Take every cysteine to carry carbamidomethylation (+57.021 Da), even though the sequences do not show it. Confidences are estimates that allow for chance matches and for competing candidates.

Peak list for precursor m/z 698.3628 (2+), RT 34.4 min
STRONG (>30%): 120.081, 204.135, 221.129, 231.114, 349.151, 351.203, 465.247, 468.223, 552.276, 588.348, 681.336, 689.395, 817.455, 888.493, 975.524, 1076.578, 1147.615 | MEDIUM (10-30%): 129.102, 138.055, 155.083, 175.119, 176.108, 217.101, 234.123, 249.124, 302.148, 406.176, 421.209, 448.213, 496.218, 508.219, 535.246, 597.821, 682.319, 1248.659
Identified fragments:
975.52 → y10
120.08 → imm F
689.40 → y7
817.46 → y8
1147.62 → y12
888.49 → y9
231.11 → b2-H2O
588.35 → y6
1076.58 → y11
221.13 → a2
302.15 → b3-H2O
249.12 → b2
175.12 → y1
1248.66 → y13
421.21 → b4
Possible identities:
- FTATSAQTGAATLR	99%
Mods: none | Chemical formula: C59H98N18O21 | Monoisotopic mass: 1394.7154 Da | Mass error: -3.1 ppm | Bond coverage: 9 of 13 | From protein: Probable rhamnogalacturonate lyase A (rglA, Q2U0Q1) | Location: 425-438 | Observed mass: 1394.711 Da | Order not fixed by the main ion series: G9-L13

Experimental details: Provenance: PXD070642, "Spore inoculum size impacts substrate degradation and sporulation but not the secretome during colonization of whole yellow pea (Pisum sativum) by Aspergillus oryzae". The study covers Lathyrus oleraceus and Aspergillus oryzae RIB40. For digestion, trypsin was used. Mass spectrometer: Orbitrap Exploris 480.